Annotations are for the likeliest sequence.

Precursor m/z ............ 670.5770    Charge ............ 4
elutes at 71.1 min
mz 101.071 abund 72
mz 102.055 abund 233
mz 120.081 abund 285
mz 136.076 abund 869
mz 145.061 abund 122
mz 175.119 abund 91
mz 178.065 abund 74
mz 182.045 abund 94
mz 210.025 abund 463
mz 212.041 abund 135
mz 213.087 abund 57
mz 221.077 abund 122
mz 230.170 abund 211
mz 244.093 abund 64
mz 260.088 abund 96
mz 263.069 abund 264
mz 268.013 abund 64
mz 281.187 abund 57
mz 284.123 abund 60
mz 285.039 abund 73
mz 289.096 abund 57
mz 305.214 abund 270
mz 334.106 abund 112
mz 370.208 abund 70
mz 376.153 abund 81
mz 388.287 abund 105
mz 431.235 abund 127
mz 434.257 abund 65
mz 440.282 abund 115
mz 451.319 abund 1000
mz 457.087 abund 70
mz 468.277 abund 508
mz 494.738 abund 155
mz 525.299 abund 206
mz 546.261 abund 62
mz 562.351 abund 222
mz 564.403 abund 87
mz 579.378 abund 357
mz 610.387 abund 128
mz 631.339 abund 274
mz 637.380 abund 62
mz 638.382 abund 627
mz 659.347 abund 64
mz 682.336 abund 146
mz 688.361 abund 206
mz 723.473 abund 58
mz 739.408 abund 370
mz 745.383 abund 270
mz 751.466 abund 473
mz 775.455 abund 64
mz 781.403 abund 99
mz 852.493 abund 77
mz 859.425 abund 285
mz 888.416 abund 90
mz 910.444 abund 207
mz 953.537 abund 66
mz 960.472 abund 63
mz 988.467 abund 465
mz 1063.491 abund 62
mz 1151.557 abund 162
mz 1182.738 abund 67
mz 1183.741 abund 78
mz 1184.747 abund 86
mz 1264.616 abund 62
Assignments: 451.319: y1, 579.378: y2, 739.408: y3, 370.208: y3²⁺, 852.493: y4, 953.537: y5, 468.277: b1, 631.339: b2, 688.361: b3, 745.383: b4, 859.425: b5, 988.467: b6, 1264.616: b8, 562.351: y2-NH3, 440.282: a1, 960.472: a6, 244.093: int(NE), 263.069: int(DM[+15.9949]), 289.096: int(C[+57.0215]Q), 334.106: int(DM[+15.9949]A), 376.153: int(IDM[+15.9949]), 101.071: imm. Q, 102.055: imm. E, 136.076: imm. Y, 305.214: intact tag
Sequences that fit:
1. [+304.2071]-YYGGNEYIDM[+15.9949]AETLC[+57.0215]QK[+304.2071] (confidence 0.99)
Molecular formula: C105[13C]14H181N23[15N]4O38S2
Calculated monoisotopic mass: 2678.2853 Da
Error: -2.4 ppm
Matched intensity: 55%
Bonds covered: 12 of 16
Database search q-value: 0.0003

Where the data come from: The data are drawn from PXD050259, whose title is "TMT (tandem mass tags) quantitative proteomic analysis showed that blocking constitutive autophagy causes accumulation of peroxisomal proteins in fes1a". Source organism: Arabidopsis thaliana. Sample details: material: seedlings; medium: MS solid medium. Enzyme used for proteolysis: trypsin. MS instrument: Q Exactive HF | fragmentation: HCD.